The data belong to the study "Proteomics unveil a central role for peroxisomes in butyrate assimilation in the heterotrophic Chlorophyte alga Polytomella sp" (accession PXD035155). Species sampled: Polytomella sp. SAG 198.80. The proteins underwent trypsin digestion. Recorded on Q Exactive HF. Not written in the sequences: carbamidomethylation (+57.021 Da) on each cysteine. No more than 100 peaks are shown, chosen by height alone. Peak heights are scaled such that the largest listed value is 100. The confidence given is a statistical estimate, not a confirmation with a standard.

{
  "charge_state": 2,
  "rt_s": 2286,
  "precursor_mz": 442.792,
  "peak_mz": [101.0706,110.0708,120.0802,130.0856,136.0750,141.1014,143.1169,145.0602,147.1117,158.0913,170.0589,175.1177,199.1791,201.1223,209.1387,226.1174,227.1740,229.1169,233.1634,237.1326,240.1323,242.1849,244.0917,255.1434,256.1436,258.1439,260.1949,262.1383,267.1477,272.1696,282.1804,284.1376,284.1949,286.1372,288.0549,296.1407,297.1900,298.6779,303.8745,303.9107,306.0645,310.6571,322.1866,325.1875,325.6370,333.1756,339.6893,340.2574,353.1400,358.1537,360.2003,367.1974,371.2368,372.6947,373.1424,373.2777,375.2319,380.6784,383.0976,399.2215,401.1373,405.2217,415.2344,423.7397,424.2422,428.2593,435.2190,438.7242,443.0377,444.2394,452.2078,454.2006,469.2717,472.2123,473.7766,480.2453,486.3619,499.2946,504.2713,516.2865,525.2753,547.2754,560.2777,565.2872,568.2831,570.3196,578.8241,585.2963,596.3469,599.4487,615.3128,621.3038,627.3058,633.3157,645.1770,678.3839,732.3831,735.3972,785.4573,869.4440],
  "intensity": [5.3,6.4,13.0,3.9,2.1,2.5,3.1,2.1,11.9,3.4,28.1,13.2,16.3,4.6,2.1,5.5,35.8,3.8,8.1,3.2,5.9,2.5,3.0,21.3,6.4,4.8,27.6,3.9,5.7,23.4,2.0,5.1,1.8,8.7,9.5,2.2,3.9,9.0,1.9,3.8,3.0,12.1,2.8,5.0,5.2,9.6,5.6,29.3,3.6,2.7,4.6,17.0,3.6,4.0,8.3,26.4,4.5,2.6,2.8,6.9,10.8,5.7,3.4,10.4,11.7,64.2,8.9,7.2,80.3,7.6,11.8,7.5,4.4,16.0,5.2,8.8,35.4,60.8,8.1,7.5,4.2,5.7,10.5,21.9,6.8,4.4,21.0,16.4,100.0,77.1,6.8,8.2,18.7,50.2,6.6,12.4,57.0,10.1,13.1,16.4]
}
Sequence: DGIIIIIK (prob. 98%)
Modifications: none; Elemental formula: C42H77N9O11; Explained intensity: 16%; Backbone bonds with an ion: 5 of 7; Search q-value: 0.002; Protein match: glucose-1-phosphate adenylyltransferase (PPAR00522_LOCUS19355, A0A7S0VIW4); Protein positions: 238-245; Measured neutral mass: 883.569 Da; Order taken from the database: D1-I3
Peak labels:
| m/z | ion |
|---|---|
| 147.11 | y1 |
| 260.19 | y2 |
| 373.28 | y3 |
| 486.36 | y4 |
| 599.45 | y5 |
| 286.14 | b3 |
| 399.22 | b4 |
| 130.09 | y1-NH3 |
| 242.18 | y2-H2O |
| 145.06 | a2 |
| 258.14 | a3 |